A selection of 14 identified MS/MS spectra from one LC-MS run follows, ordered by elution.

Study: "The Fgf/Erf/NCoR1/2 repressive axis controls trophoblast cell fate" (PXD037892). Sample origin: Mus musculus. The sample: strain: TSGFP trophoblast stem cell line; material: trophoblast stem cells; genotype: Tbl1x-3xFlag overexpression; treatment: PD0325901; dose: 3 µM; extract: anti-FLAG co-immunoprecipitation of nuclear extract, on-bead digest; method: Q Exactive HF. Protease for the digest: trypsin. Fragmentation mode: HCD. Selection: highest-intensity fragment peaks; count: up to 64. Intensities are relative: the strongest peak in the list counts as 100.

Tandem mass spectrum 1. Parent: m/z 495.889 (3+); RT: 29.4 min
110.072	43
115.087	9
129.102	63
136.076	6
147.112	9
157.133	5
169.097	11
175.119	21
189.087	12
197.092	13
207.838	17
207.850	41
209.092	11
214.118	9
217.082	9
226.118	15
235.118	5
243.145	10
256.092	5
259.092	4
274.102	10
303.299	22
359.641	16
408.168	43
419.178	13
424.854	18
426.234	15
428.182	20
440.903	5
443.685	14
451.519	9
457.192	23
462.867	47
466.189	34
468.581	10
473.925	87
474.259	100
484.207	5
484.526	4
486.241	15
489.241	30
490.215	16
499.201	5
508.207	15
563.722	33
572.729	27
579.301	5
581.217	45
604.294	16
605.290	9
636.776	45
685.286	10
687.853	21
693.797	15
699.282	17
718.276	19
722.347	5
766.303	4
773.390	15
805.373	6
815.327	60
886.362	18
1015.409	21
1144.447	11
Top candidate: VNKEEAPHDC(+45.99)AAR
ID confidence: firm
Matched intensity: 48%
Peaks accounted for: {"815.327": "y7", "462.867": "y12^3+", "581.217": "y5", "636.776": "y11^2+", "408.168": "y7^2+", "110.072": "imm(H)", "466.189": "y4", "563.722": "y10-H2O^2+", "572.729": "y10^2+", "175.119": "y1", "1015.409": "y9", "718.276": "y6", "886.362": "y8", "424.854": "y11^3+", "490.215": "parent-NH3^3+", "359.641": "y6^2+", "508.207": "y9^2+", "693.797": "y12^2+", "443.685": "y8^2+", "197.092": "b2-NH3", "169.097": "int(AP)", "1144.447": "y10", "243.145": "int(NK)", "685.286": "y12-NH3^2+", "214.118": "b2", "499.201": "y9-H2O^2+", "235.118": "int(PH)", "259.092": "int(EE)"}

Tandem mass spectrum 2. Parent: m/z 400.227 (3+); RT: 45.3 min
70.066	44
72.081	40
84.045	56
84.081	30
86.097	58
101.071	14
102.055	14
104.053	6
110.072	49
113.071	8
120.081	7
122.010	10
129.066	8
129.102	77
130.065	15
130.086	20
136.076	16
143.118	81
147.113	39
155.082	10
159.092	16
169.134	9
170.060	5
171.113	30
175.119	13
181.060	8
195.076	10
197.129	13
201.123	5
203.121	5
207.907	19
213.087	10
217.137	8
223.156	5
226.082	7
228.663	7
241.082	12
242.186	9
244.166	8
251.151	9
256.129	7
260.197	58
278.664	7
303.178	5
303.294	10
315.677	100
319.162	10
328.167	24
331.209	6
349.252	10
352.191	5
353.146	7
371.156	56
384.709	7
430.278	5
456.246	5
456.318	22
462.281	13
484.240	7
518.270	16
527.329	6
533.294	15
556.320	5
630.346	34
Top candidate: EEQDIKPVIK
ID confidence: good
Matched intensity: 43%
Peaks accounted for: {"129.102": "y1-H2O", "260.197": "y2", "86.097": "imm(L/I)", "84.045": "imm(E-H2O)", "70.066": "imm(P)", "72.081": "imm(V)", "147.113": "y1", "84.081": "imm(K-NH3)", "456.318": "y4", "130.086": "y1-NH3", "518.270": "b9-NH3^2+", "102.055": "a1", "101.071": "imm(Q)", "462.281": "y8-NH3^2+", "241.082": "b2-H2O", "349.252": "y6^2+", "242.186": "y2-H2O", "228.663": "y4^2+"}

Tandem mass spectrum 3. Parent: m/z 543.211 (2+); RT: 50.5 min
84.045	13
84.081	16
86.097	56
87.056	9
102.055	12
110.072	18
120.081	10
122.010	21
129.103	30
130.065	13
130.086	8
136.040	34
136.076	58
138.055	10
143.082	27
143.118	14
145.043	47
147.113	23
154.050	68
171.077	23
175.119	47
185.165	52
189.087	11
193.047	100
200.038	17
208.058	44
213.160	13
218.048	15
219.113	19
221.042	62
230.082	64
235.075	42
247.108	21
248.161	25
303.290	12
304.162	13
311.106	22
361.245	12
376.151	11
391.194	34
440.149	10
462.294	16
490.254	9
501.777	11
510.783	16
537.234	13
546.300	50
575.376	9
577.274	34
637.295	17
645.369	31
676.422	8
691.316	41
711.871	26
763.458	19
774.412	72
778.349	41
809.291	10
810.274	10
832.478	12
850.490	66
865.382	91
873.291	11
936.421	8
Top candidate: C(+45.99)ASSNWSER
ID confidence: firm
Matched intensity: 30%
Peaks accounted for: {"193.047": "a2", "865.382": "y7", "221.042": "b2", "175.119": "y1", "778.349": "y6", "691.316": "y5", "391.194": "y3", "577.274": "y4", "122.010": "a1", "304.162": "y2", "84.045": "imm(E-H2O)", "102.055": "imm(E)", "87.056": "imm(N)", "936.421": "y8"}

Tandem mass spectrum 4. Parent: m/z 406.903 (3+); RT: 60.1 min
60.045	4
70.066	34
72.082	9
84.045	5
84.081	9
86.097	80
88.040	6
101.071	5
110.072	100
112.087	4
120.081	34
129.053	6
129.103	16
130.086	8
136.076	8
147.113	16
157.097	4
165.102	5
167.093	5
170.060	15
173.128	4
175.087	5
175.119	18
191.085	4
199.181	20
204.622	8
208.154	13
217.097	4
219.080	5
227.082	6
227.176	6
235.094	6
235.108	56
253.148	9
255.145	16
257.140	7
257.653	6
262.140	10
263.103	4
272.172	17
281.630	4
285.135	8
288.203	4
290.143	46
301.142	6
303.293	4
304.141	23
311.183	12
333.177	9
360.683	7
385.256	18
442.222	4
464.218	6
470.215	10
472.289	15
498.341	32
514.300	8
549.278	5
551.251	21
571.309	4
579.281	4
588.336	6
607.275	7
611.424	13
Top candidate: HFQGHLLLPR via the M+1 peak
ID confidence: good
Close rivals: RPGPPLSPEIR (speculative)
Different peptides fit this precursor.
Matched intensity: 54%
Peaks accounted for (top candidate): {"110.072": "imm(H)", "86.097": "imm(L/I)", "120.081": "imm(F)", "70.066": "imm(P)", "498.341": "y4", "304.141": "b5^2+", "199.181": "int(LL-CO)", "175.119": "y1", "385.256": "y3", "272.172": "y2", "255.145": "y2-NH3", "611.424": "y5", "470.215": "b4", "285.135": "b2", "257.140": "a2", "607.275": "b5", "360.683": "b6^2+", "227.176": "int(LL)", "84.045": "imm(Q-NH3)", "101.071": "imm(Q)", "442.222": "a4", "112.087": "imm(R-NH3)", "579.281": "a5"}

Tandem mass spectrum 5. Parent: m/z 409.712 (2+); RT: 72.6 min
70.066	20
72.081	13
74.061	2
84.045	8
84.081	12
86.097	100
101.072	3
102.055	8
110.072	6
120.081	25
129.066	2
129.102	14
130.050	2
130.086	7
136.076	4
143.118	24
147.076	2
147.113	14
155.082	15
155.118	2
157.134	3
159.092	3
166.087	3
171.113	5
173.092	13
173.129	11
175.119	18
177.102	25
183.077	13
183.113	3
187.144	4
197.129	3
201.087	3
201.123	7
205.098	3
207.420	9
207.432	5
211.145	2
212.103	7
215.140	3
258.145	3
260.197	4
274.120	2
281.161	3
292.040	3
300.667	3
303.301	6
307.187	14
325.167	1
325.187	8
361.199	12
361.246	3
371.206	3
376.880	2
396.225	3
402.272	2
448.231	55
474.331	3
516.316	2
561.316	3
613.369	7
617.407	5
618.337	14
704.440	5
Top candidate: EAGLSWR
ID confidence: firm
Matched intensity: 54%
Peaks accounted for: {"86.097": "imm(L/I)", "448.231": "y3", "143.118": "int(GL-CO)", "175.119": "y1", "618.337": "y5", "183.077": "b2-H2O", "173.092": "a2", "361.199": "y2", "173.129": "int(LS-CO)", "102.055": "a1", "84.045": "imm(E-H2O)", "201.123": "int(LS)", "171.113": "int(GL)", "300.667": "y5-H2O^2+", "159.092": "imm(W)", "561.316": "y4", "183.113": "int(LS-H2O)", "281.161": "y4^2+", "101.072": "int(AG-CO)", "258.145": "int(GLS)", "201.087": "b2", "129.066": "int(AG)", "274.120": "int(SW)"}

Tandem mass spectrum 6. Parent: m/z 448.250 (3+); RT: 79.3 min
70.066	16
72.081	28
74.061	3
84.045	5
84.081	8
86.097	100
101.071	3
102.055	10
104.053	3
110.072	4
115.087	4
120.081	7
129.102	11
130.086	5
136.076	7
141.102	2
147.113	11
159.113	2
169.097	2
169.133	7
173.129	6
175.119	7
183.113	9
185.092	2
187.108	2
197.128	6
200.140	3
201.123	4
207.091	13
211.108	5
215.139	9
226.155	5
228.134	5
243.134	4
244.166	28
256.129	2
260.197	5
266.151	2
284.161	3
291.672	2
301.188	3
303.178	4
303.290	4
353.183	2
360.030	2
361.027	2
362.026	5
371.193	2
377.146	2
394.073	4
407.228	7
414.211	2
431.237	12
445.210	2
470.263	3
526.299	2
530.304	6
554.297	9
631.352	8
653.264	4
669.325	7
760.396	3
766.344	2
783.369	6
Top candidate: VSSPVLETVQQR
ID confidence: firm
Matched intensity: 61%
Peaks accounted for: {"86.097": "imm(L/I)", "72.081": "imm(V)", "70.066": "imm(P)", "431.237": "y3", "102.055": "imm(E)", "215.139": "int(LE-CO)", "183.113": "int(TV-H2O)", "631.352": "y5", "169.133": "int(PV-CO)", "175.119": "y1", "530.304": "y4", "173.129": "int(TV-CO)", "197.128": "int(PV)", "228.134": "int(VQ)", "84.045": "imm(E-H2O)", "201.123": "int(TV)", "303.178": "y2", "243.134": "int(LE)", "74.061": "imm(T)", "101.071": "imm(Q)", "760.396": "y6", "284.161": "int(SPV)", "470.263": "b5", "200.140": "int(VQ-CO)", "185.092": "int(SP)", "414.211": "y3-NH3", "187.108": "b2", "159.113": "a2", "371.193": "b4", "266.151": "int(SPV-H2O)", "526.299": "y9-H2O^2+", "353.183": "b4-H2O", "169.097": "b2-H2O", "256.129": "b3-H2O"}

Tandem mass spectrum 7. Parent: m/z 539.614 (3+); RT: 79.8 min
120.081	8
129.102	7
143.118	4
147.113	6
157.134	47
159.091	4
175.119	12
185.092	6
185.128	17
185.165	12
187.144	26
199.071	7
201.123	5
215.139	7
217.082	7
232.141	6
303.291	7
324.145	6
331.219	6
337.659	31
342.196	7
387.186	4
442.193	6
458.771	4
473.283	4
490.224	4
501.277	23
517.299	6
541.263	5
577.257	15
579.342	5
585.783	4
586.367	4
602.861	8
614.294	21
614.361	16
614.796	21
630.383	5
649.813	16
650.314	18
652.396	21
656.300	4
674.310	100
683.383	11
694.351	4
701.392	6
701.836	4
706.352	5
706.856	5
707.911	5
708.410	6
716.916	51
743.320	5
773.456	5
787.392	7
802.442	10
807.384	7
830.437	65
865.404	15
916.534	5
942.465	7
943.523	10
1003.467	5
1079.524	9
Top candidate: RSSGLISELPSEEGR
ID confidence: firm
Matched intensity: 46%
Peaks accounted for: {"674.310": "y6", "830.437": "b8", "337.659": "y6^2+", "501.277": "b5", "614.361": "b6", "577.257": "y5", "175.119": "y1", "683.383": "b7-H2O", "802.442": "a8", "943.523": "b9", "342.196": "b7-H2O^2+", "217.082": "int(SE)", "787.392": "y7", "199.071": "int(SE-H2O)", "701.392": "b7", "185.092": "int(PS)", "232.141": "y2", "1003.467": "y9", "201.123": "int(IS)", "473.283": "a5", "586.367": "a6", "656.300": "y6-H2O", "490.224": "y4"}

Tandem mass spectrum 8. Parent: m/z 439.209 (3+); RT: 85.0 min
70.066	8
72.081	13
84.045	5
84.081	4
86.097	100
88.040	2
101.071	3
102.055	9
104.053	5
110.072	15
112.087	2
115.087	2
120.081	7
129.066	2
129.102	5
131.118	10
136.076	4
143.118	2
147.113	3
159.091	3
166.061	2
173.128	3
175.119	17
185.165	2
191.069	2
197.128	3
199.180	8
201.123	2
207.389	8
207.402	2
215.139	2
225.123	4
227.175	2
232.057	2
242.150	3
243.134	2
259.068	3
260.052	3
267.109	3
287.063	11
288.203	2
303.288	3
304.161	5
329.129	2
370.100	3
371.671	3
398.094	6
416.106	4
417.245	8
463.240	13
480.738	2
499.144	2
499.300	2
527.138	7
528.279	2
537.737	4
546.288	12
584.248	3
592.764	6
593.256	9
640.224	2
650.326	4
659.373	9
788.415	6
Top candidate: LQC(+45.99)HEIELER
ID confidence: firm
Matched intensity: 66%
Peaks accounted for: {"86.097": "imm(L/I)", "175.119": "y1", "110.072": "imm(H)", "463.240": "y7^2+", "546.288": "y4", "287.063": "int(C(+45.99)H)", "659.373": "y5", "102.055": "imm(E)", "593.256": "y9-NH3^2+", "417.245": "y3", "398.094": "int(C(+45.99)HE-H2O)", "788.415": "y6", "592.764": "y9-H2O^2+", "84.045": "imm(E-H2O)", "304.161": "y2", "537.737": "y8^2+", "416.106": "int(C(+45.99)HE)", "225.123": "b2-NH3", "101.071": "imm(Q)", "242.150": "b2", "267.109": "int(HE)", "259.068": "int(C(+45.99)H-CO)", "215.139": "int(EI-CO)", "528.279": "y4-H2O", "112.087": "imm(R-NH3)", "243.134": "int(EI)", "329.129": "b5^2+", "640.224": "b5-NH3"}

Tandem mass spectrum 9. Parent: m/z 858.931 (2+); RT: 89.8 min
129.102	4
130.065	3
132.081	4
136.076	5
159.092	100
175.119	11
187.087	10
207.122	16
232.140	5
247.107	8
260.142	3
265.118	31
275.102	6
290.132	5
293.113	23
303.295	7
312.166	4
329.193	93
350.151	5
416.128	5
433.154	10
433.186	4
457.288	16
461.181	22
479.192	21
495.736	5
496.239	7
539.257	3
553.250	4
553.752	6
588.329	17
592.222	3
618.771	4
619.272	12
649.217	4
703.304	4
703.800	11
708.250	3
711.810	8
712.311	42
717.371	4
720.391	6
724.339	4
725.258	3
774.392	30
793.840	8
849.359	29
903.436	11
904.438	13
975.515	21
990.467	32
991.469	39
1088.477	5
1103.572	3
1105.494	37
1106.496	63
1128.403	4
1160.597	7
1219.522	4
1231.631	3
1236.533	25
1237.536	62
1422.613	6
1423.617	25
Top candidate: GLGGSGGAGGAPGTPYELAK
ID confidence: good
Matched intensity: 6%
Peaks accounted for: {"975.515": "y9", "1160.597": "y12", "720.391": "y6", "136.076": "imm(Y)", "129.102": "y1-H2O", "724.339": "b11-H2O", "539.257": "b8-H2O", "1103.572": "y11", "1231.631": "y13"}
Probable second peptide in the scan: EYWMDSEGEMKPGR/2 at m/z 857.86, with y1 175.119, y2 232.140, b2 293.113, y3 329.193, y4 457.288, b3 479.192, y5 588.329, y6 717.371, b5 725.258, y7 774.392, y8 903.436, y9 990.467, y10 1105.494, y11 1236.533, y12 1422.613

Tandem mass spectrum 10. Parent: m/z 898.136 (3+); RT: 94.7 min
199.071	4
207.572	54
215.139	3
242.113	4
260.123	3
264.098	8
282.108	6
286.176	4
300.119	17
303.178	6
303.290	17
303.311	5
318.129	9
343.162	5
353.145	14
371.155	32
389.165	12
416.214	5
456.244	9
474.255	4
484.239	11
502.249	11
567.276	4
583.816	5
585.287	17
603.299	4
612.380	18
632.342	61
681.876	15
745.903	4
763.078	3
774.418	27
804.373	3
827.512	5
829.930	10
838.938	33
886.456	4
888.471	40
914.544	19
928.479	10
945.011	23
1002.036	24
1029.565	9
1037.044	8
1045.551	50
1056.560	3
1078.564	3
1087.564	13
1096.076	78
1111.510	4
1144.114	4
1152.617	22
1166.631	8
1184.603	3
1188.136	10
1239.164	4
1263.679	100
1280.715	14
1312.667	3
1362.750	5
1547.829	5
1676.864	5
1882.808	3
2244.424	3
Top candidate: ESTALTSNLVEGQVPHDSSKPLVAGR
ID confidence: firm
Matched intensity: 81%
Peaks accounted for: {"1263.679": "y12", "1096.076": "y21^2+", "632.342": "y12^2+", "1045.551": "y20^2+", "888.471": "y17^2+", "838.938": "y16^2+", "371.155": "b4-H2O", "774.418": "y15^2+", "1002.036": "y19^2+", "945.011": "y18^2+", "1152.617": "y22^2+", "914.544": "y9", "612.380": "y6", "300.119": "b3-H2O", "585.287": "b6-H2O", "681.876": "y13^2+", "1087.564": "y21-NH3^2+", "389.165": "b4", "502.249": "b5", "484.239": "b5-H2O", "1188.136": "y23^2+", "829.930": "y16-H2O^2+", "456.244": "int(NLVE)", "318.129": "b3", "1029.565": "y10", "1166.631": "y11", "1037.044": "y20-NH3^2+", "303.178": "y3", "416.214": "int(LTSN)", "1547.829": "y15", "583.816": "y11^2+", "1676.864": "y16", "1362.750": "y13", "827.512": "y8", "474.255": "a5", "242.113": "int(STA-H2O)", "603.299": "b6", "1144.114": "y22-NH3^2+", "199.071": "b2-H2O", "286.176": "int(TAL)", "745.903": "y14^2+", "260.123": "int(STA)", "215.139": "int(LT)", "804.373": "b8"}

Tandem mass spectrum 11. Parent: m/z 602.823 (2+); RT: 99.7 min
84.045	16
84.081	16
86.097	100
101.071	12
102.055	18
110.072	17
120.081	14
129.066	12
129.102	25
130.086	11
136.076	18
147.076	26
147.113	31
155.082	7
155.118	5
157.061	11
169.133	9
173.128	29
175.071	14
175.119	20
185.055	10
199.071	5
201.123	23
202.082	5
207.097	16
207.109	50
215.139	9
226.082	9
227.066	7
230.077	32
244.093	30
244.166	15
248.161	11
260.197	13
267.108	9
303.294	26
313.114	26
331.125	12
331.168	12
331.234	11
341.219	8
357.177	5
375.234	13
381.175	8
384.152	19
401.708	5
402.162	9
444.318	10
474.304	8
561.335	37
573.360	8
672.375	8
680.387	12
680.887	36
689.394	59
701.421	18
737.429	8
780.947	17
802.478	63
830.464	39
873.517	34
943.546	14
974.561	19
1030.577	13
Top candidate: SSSLEQELALK
ID confidence: firm
Matched intensity: 36%
Peaks accounted for: {"86.097": "imm(L/I)", "830.464": "y7", "147.113": "y1", "244.093": "b3-H2O", "147.076": "a2", "129.102": "y1-H2O", "102.055": "imm(E)", "701.421": "y6", "84.081": "imm(K-NH3)", "84.045": "imm(E-H2O)", "943.546": "y8", "175.071": "b2", "1030.577": "y9", "260.197": "y2", "101.071": "imm(Q)", "331.234": "y3", "130.086": "y1-NH3", "157.061": "b2-H2O", "444.318": "y4", "573.360": "y5", "357.177": "b4-H2O"}

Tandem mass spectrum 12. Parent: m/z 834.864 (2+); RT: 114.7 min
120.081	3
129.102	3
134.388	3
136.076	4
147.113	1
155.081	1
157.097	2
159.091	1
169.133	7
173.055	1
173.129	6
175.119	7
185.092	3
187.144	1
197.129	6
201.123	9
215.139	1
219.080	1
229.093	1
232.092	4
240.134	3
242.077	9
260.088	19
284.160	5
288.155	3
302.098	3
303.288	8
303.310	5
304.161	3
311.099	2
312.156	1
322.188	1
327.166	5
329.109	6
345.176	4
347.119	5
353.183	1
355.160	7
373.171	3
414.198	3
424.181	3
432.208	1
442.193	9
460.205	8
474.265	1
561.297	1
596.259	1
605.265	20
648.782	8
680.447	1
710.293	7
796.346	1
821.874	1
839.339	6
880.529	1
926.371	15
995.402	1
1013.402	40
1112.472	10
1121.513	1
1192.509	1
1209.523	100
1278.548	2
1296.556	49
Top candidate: DGSISPVSSEC(+45.99)SAVER
ID confidence: firm
Matched intensity: 83%
Peaks accounted for: {"1209.523": "y11", "1296.556": "y12", "1013.402": "y9", "605.265": "y11^2+", "260.088": "b3", "926.371": "y8", "1112.472": "y10", "201.123": "int(SI)", "242.077": "b3-H2O", "442.193": "b5-H2O", "648.782": "y12^2+", "460.205": "b5", "355.160": "b4-H2O", "169.133": "int(PV-CO)", "710.293": "y6", "175.119": "y1", "197.129": "int(PV)", "839.339": "y7", "173.129": "int(SI-CO)", "284.160": "int(SPV)", "345.176": "a4", "232.092": "a3", "304.161": "y2", "373.171": "b4", "185.092": "int(SP)", "288.155": "int(SIS)", "157.097": "int(SP-CO)", "1278.548": "y12-H2O", "173.055": "b2", "561.297": "y5", "474.265": "y4", "596.259": "y11-H2O^2+", "432.208": "a5"}

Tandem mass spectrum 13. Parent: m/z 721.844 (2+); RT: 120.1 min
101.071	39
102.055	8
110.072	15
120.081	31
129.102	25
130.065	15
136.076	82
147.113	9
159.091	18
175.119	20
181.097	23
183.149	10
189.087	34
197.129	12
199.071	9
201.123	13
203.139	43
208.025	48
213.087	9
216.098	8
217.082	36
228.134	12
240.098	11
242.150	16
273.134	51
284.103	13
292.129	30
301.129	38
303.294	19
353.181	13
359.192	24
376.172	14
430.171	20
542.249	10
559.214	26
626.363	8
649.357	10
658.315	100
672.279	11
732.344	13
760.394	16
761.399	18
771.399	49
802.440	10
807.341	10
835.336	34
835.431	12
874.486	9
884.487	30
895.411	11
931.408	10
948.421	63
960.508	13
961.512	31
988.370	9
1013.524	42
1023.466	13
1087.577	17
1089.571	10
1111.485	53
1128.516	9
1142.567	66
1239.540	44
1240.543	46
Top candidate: NWEEIIPEEQR
ID confidence: good
Matched intensity: 33%
Peaks accounted for: {"658.315": "y5", "1142.567": "y9", "273.134": "a2", "771.399": "y6", "1013.524": "y8", "101.071": "imm(Q)", "301.129": "b2", "884.487": "y7", "559.214": "b4", "175.119": "y1", "430.171": "b3", "159.091": "imm(W)", "284.103": "b2-NH3", "102.055": "imm(E)"}

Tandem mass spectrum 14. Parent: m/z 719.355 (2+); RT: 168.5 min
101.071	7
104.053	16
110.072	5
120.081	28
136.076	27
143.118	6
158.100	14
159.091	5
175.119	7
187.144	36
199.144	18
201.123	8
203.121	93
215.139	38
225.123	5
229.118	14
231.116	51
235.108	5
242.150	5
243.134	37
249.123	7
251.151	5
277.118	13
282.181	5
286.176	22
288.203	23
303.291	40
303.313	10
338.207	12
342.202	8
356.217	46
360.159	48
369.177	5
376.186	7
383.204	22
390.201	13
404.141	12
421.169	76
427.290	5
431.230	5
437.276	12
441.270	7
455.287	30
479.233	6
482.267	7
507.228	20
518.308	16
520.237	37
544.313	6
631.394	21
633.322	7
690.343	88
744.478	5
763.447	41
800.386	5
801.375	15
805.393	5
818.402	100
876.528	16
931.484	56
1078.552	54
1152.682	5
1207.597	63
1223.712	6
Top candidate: MVEFLQGIVPC(+45.99)R
ID confidence: firm
Matched intensity: 60%
Peaks accounted for: {"818.402": "y7", "203.121": "a2", "690.343": "y6", "421.169": "y3", "1207.597": "y10", "931.484": "y8", "1078.552": "y9", "231.116": "b2", "360.159": "b3", "520.237": "y4", "120.081": "imm(F)", "507.228": "b4", "104.053": "imm(M)", "801.375": "y7-NH3", "229.118": "int(VE)", "277.118": "int(EF)", "390.201": "int(EFL)", "404.141": "y3-NH3", "201.123": "int(VE-CO)", "175.119": "y1", "101.071": "imm(Q)", "633.322": "y5", "249.123": "int(EF-CO)", "376.186": "int(VEF)", "479.233": "a4", "242.150": "int(LQ)", "805.393": "b7"}